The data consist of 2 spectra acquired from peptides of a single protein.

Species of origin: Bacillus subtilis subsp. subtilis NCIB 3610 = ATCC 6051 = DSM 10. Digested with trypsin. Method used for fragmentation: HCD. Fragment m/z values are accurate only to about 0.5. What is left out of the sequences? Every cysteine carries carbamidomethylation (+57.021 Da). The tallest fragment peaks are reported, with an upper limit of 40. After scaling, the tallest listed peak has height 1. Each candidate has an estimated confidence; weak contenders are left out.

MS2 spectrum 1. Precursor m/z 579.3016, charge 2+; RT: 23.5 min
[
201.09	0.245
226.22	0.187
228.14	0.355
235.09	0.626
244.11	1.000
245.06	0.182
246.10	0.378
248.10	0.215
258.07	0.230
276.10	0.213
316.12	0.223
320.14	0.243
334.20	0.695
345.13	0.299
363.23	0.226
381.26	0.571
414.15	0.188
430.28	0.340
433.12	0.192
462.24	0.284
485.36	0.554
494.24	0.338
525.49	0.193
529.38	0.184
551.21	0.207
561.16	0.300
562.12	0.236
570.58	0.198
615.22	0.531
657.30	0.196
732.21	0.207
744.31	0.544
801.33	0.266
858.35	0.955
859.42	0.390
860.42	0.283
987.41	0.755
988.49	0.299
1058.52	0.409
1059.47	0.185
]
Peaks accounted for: 244.11 = y(2) +PK | 381.26 = y(3) +H | 494.24 = y(4) +L | 657.30 = y(5) +Y | 744.31 = y(6) +S | 801.33 = y(7) +G | 858.35 = y(8) +G | 987.41 = y(9) +E | 1058.52 = y(10) +A | 414.15 = b(5) | 363.23 = y(3)-H2O | 859.42 = y(8) isotope | 988.49 = y(9) isotope | 1059.47 = y(10) isotope
Sequences that fit: {"VAEGGSYLHPK": "99%"}

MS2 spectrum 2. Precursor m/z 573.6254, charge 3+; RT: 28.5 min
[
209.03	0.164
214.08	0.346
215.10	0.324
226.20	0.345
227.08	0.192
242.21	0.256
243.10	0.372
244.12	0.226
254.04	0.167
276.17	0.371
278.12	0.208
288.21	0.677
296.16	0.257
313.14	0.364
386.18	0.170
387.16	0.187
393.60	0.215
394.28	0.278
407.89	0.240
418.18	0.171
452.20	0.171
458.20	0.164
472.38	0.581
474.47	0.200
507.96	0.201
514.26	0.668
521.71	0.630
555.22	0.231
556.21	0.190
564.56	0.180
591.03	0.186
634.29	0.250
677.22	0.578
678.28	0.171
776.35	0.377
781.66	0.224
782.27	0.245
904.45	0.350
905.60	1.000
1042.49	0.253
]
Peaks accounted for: 288.21 = y(2) +IR | 209.03 = y(3)^2 +E | 514.26 = y(4) +P | 776.35 = y(6) +VY | 905.60 = y(7) +E | 634.29 = y(10)^2 +PQH | 782.27 = y(13)^2 +SAH | 452.20 = b(5) | 407.89 = b(8)^2 +PQH | 472.38 = b(9)^2 +E | 521.71 = y(8)^2 or b(10)^2 | 677.22 = b(7) or y(5) | 1042.49 = y(8) or b(10)
Sequences that fit: {"GVSAHPQHEVYPEIR": "99%"}

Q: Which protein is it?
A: Transcriptional regulatory protein DegU (degU, P13800).

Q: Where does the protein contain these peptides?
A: VAEGGSYLHPK (120-130), GVSAHPQHEVYPEIR (146-160).

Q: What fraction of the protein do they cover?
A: A total of 26 of 229 residues (11%).